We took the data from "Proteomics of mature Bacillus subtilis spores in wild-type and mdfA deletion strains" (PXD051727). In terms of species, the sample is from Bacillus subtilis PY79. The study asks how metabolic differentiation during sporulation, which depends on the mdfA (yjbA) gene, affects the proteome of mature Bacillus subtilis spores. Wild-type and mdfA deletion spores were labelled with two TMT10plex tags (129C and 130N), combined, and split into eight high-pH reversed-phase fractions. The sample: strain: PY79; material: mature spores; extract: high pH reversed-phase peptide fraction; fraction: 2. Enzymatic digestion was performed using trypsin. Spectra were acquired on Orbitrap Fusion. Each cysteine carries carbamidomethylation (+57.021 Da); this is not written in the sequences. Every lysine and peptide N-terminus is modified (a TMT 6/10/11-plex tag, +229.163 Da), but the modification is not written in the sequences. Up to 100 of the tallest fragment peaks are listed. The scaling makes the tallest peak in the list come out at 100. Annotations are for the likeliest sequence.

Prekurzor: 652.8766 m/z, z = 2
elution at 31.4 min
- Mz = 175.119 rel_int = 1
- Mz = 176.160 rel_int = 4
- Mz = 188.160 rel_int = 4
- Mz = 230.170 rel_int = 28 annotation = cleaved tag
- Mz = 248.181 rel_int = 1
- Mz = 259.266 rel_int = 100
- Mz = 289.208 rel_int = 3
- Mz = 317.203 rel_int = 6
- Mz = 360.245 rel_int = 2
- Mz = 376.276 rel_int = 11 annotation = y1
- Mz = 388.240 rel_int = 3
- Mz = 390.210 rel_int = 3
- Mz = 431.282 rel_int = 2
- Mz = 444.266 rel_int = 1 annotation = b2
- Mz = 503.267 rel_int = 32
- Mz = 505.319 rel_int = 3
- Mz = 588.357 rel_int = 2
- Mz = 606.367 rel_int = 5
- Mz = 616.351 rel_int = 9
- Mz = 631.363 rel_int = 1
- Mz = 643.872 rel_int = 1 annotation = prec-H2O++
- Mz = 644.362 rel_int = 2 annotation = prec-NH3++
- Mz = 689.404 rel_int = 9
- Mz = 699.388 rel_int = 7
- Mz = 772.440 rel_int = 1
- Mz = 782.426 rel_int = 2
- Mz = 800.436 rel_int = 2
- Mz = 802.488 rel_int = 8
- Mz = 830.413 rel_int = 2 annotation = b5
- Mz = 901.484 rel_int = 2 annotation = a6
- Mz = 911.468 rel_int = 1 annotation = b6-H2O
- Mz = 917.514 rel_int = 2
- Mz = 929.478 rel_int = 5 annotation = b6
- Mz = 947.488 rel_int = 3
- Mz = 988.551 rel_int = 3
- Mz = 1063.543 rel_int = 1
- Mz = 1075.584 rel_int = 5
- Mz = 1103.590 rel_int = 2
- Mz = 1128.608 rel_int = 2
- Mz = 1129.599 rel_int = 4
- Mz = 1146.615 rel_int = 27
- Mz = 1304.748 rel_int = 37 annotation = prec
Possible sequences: {"VDEEQVK": "60%"}